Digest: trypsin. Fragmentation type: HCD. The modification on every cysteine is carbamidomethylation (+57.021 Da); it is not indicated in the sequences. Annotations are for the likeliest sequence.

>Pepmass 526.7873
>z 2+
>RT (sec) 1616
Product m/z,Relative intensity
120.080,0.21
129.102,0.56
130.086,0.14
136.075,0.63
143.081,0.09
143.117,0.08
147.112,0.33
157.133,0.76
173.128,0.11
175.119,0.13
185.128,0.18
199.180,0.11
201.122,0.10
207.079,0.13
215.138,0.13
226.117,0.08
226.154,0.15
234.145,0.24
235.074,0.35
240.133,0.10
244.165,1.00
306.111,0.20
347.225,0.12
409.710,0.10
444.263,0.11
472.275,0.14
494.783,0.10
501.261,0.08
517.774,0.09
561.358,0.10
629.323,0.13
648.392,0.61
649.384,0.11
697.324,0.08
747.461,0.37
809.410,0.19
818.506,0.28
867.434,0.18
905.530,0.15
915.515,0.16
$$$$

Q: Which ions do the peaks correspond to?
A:
  147.11 y1 +K
  234.15 y2 +S
  347.23 y3 +L
  561.36 y5 +TL
  648.39 y6 +S
  747.46 y7 +V
  818.51 y8 +A
  905.53 y9 +S
  235.07 b2 +M(ox)S
  306.11 b3 +A
  129.10 y1-H2O
  130.09 y1-NH3
  444.26 y9-H2O++
  207.08 a2
  494.78 prec-CH4SO++
  517.77 prec-H2O++

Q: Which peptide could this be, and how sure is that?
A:
1) M(ox)SAVSTLLSK (99%)

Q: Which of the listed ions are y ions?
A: y1, y2, y3, y5, y6, y7, y8 and y9.

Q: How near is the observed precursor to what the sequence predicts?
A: m/z (calc) = 526.7864; error = +1.6 ppm.

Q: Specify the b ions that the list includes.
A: b2 and b3.

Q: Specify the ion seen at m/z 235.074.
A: Ion: b2. m/z: 235.074. Corresponds to the first 2 residues (MS), charge 1+.